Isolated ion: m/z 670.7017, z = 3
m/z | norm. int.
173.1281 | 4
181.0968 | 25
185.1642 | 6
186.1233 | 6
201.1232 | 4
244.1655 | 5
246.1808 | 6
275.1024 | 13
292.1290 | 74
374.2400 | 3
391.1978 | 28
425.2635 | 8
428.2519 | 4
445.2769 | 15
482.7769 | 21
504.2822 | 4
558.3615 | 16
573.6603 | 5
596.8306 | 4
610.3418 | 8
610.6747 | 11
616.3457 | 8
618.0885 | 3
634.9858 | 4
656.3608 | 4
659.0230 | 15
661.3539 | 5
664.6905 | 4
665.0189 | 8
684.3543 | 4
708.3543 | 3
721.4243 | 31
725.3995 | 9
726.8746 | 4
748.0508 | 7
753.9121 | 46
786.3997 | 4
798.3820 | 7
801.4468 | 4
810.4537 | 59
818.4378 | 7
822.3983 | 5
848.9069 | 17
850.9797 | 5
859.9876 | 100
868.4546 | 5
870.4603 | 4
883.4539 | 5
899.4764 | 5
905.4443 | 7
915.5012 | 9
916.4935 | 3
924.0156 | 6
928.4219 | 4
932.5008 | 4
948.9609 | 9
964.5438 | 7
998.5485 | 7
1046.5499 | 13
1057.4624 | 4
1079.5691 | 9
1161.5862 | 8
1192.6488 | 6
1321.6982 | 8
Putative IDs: {"YQVIGKEIDDKYIAQVK": "99%"}
Molecular formula: C92H148N22O28
Bonds covered: 16 of 16
Protein match: Phosphoglucomutase (ABID13_002388, A0A3E2VC02)
Residues: 199-215
Taxon: Enterocloster citroniae
Residues whose order the peaks leave open: none
Fragment matches:
246.18: y2+
374.24: y3+
445.28: y4+
558.36: y5+
721.42: y6+
425.26: y7++
964.54: y8+
482.78: y8++
1079.57: y9+
1192.65: y10+
596.83: y10++
1321.70: y11+
661.35: y11++
725.40: y12++
753.91: y13++
810.45: y14++
859.99: y15++
573.66: y15+++
924.02: y16++
616.35: y16+++
292.13: b2+
391.20: b3+
504.28: b4+
818.44: b7+
1046.55: b9+
1161.59: b10+
726.87: b12++
932.50: b16++
428.25: y4-NH3+
801.45: y14-H2O++
850.98: y15-H2O++
915.50: y16-NH3++
275.10: b2-NH3+
186.12: internal GK

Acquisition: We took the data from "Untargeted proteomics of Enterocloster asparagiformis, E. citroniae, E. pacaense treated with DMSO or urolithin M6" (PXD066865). Sample conditions: material: cell lysate; treatment: vehicle (DMSO); time: 4 h. The enzyme used for digestion was trypsin. For these measurements the instrument was Orbitrap Fusion.